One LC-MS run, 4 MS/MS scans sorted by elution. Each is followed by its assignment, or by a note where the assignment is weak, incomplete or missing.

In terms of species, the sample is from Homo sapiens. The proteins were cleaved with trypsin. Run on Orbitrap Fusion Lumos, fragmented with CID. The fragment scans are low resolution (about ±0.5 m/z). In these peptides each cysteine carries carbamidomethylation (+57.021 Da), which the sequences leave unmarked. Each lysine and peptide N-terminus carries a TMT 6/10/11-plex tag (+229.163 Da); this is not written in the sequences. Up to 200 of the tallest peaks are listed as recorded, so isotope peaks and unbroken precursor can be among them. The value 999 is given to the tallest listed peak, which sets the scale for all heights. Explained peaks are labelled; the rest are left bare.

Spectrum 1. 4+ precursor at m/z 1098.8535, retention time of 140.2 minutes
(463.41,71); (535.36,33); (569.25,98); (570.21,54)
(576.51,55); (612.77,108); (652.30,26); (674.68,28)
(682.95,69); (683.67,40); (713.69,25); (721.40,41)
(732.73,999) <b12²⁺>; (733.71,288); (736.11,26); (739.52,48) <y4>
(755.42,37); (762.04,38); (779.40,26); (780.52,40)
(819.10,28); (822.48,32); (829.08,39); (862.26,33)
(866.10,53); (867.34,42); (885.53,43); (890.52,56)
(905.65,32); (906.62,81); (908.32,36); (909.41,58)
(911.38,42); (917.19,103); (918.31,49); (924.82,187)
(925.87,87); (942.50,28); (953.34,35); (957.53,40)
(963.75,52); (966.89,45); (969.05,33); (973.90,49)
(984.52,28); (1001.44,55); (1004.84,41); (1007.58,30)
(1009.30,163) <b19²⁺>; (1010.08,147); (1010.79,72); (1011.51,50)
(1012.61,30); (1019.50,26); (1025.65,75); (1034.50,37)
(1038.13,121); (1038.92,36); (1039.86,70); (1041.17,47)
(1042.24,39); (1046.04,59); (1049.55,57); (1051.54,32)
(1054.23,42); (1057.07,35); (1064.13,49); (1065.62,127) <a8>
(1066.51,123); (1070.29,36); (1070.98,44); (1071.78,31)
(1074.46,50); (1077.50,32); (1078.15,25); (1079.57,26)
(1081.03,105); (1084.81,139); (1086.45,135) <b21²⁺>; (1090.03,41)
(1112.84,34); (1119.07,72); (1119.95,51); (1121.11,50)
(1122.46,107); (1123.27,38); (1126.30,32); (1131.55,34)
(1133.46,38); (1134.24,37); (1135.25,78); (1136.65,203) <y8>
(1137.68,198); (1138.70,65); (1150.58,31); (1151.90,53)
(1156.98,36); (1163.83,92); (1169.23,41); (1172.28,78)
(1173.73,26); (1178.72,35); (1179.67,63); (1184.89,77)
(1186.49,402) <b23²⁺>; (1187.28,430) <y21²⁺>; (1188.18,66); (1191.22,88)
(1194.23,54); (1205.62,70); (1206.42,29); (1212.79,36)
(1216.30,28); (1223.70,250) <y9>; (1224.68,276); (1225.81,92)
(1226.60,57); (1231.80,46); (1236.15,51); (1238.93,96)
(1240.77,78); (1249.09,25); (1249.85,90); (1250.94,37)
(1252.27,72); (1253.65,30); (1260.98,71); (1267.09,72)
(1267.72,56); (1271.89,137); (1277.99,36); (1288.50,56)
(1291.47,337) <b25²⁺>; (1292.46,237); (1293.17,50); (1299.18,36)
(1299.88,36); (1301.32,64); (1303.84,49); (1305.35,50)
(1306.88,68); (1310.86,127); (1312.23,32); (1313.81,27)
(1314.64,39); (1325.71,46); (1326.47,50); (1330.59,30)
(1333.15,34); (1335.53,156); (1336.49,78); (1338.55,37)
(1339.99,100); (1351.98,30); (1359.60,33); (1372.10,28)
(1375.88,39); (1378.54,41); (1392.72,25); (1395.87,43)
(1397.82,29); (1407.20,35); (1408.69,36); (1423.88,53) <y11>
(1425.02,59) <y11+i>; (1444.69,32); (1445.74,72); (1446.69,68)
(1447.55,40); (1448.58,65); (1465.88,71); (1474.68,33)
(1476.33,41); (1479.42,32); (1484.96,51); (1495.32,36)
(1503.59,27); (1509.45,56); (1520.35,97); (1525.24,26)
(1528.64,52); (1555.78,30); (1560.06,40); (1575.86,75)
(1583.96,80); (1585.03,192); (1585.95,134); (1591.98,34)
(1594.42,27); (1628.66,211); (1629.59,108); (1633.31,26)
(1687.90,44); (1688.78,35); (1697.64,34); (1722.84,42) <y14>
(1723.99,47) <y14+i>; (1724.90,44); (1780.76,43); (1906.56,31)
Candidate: APPLTRPMSLAVPGLTGGAGPAEPLSPAMSISPQATYLSK selected as M+2 (confidence 0.90)

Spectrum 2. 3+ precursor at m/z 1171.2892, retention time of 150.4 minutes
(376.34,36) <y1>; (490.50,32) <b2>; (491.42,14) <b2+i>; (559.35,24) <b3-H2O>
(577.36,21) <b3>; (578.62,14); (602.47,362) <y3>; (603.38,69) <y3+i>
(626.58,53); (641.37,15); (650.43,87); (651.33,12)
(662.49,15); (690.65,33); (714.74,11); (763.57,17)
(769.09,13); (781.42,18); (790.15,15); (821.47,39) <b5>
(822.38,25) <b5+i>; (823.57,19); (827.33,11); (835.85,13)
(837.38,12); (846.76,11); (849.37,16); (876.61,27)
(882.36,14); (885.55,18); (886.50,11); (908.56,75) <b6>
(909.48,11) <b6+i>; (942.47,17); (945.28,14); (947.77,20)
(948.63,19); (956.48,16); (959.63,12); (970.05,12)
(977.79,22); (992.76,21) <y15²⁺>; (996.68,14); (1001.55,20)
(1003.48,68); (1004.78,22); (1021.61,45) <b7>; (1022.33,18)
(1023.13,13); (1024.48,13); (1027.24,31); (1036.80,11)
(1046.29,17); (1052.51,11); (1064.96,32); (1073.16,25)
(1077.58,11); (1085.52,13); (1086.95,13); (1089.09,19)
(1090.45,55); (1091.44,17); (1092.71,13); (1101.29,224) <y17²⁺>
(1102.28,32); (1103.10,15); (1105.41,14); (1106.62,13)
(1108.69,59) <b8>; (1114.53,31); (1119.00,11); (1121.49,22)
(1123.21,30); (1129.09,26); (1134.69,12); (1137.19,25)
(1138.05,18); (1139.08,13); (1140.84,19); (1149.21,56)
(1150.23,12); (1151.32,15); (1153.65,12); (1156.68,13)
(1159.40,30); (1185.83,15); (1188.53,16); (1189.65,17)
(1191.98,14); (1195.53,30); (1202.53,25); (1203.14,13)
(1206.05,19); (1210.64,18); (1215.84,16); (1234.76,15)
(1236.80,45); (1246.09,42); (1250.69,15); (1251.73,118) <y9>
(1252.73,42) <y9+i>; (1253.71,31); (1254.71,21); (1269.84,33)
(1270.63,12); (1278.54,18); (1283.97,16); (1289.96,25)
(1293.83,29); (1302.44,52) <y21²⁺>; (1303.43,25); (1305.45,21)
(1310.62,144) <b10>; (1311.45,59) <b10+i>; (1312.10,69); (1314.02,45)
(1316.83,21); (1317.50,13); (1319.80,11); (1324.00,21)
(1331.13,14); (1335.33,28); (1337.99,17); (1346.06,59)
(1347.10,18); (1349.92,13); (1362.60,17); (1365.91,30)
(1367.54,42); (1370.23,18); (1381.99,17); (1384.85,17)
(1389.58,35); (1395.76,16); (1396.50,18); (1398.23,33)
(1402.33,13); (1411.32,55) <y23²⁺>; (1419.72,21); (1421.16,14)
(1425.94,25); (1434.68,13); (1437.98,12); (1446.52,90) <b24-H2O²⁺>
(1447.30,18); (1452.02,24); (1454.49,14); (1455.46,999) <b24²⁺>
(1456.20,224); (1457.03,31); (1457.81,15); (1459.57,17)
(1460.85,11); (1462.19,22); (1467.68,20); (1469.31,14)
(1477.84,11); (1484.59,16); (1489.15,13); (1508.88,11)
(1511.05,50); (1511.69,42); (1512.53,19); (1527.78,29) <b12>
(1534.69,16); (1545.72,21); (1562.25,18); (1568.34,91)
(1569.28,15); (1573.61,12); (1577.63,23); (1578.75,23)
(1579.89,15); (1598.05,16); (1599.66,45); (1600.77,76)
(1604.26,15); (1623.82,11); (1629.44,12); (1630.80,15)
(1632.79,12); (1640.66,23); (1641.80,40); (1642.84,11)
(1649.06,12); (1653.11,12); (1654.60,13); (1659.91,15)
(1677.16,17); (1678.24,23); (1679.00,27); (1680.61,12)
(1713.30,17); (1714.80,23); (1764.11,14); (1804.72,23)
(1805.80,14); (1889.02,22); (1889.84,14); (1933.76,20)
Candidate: FISLMSLSSDGCIYETLIPIRPADPEK selected as M+1 (confidence 0.50)

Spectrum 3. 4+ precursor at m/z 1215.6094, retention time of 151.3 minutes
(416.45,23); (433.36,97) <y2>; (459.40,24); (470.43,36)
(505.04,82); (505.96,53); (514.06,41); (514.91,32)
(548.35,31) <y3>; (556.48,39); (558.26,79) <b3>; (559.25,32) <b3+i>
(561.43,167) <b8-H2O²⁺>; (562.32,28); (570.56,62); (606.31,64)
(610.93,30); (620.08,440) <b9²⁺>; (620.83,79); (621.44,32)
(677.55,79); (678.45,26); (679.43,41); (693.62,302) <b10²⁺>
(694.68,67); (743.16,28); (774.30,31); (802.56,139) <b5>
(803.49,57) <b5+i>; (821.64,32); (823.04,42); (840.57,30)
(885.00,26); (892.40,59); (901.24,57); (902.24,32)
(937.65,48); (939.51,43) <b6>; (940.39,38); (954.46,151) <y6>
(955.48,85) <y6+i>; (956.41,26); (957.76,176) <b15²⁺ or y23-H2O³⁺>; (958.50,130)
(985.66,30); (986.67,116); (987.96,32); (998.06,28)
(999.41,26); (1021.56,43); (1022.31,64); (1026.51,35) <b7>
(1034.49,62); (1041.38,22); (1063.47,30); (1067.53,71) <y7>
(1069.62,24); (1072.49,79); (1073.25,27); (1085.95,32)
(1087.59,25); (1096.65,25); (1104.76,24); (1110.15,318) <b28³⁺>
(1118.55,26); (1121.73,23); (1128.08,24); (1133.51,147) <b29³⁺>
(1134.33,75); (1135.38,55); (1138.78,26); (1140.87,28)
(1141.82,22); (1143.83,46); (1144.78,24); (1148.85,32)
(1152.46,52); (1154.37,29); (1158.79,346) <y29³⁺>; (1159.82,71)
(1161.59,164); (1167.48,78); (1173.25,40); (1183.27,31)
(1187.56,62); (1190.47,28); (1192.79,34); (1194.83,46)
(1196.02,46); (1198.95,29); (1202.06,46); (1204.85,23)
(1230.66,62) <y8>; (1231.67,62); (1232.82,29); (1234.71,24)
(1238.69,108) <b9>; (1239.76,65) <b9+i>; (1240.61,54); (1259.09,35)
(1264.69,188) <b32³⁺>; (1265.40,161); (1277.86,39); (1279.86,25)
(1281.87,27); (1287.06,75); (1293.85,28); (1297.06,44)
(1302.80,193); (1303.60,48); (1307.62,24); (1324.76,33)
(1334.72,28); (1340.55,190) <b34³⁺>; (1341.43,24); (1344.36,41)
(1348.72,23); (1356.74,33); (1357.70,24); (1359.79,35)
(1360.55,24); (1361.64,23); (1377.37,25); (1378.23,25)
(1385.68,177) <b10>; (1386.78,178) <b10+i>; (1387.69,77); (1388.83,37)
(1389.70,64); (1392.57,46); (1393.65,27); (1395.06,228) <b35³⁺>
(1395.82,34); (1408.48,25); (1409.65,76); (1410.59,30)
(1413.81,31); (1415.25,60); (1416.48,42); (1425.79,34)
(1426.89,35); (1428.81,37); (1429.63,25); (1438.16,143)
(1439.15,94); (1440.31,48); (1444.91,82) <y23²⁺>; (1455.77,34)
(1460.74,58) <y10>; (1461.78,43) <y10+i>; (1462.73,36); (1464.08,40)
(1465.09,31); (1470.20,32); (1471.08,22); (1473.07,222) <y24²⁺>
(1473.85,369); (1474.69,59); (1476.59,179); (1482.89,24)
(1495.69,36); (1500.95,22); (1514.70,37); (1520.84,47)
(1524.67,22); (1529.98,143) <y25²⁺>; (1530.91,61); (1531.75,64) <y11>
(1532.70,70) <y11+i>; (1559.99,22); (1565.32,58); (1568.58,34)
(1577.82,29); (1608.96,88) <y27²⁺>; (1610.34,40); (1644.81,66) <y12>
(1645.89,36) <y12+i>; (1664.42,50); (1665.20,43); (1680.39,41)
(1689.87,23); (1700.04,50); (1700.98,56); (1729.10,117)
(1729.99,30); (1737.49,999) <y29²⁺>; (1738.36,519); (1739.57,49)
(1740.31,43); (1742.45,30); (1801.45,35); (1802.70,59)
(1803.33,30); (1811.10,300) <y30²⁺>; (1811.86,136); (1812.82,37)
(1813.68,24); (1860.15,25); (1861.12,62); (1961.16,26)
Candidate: DNVPFHSLVFPCSALGAEDN[+0.9840]YTLVSHLIATEYLNYEDGK selected as M+1 (confidence 0.85)

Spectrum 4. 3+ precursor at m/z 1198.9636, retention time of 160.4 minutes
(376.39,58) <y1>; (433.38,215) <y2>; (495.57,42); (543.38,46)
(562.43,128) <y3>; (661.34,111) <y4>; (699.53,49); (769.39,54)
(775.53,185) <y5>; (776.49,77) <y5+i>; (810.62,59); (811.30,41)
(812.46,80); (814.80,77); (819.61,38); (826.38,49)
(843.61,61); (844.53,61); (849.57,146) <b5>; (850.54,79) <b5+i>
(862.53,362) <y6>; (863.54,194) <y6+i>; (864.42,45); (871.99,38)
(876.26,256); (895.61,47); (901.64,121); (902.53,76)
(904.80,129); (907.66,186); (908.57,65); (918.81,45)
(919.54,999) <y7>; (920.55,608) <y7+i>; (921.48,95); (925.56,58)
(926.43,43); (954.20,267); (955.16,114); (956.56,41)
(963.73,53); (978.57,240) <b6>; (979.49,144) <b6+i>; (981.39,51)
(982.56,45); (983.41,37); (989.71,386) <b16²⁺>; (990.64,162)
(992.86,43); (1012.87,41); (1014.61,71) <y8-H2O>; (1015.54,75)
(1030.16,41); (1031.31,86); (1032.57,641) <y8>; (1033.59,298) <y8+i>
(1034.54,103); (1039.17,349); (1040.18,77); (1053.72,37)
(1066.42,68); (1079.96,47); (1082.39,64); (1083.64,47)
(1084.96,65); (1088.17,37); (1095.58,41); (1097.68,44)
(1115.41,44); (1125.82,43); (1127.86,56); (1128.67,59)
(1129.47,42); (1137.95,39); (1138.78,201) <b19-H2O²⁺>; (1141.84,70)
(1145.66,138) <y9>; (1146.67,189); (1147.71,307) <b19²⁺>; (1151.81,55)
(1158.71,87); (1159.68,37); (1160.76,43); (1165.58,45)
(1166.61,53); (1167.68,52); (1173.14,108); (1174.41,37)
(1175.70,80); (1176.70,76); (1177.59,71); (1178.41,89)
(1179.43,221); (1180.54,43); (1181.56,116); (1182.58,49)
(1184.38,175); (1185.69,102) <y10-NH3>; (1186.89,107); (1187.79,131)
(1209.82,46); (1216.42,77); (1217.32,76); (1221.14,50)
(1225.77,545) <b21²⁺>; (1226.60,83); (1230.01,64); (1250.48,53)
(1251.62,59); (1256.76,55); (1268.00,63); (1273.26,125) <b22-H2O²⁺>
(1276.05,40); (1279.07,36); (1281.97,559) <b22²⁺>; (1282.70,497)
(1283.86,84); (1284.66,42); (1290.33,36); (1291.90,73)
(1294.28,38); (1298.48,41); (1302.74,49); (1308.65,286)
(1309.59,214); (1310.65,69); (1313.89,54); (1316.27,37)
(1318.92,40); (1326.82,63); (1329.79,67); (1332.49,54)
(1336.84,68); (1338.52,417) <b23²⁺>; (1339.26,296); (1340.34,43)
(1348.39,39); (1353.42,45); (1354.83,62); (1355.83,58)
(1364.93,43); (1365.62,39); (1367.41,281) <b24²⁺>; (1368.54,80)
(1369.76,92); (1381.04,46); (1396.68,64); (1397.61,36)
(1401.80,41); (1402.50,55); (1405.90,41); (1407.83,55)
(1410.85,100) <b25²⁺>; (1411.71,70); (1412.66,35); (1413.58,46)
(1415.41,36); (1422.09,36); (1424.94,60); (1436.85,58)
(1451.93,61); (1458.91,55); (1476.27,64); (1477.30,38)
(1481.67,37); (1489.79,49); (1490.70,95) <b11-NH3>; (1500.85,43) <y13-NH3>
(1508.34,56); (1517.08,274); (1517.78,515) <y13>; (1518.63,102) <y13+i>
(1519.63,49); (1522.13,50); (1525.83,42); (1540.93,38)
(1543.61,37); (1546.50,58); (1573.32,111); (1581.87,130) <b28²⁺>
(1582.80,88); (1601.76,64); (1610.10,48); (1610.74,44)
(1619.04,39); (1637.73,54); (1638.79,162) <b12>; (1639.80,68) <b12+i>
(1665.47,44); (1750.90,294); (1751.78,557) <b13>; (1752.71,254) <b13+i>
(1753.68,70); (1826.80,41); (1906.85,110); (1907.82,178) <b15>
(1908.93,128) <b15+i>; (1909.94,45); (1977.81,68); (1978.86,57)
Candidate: VFEMIESQ[+0.9840]DPTMIGVAVDTVGILGSNVEGK (confidence 0.50)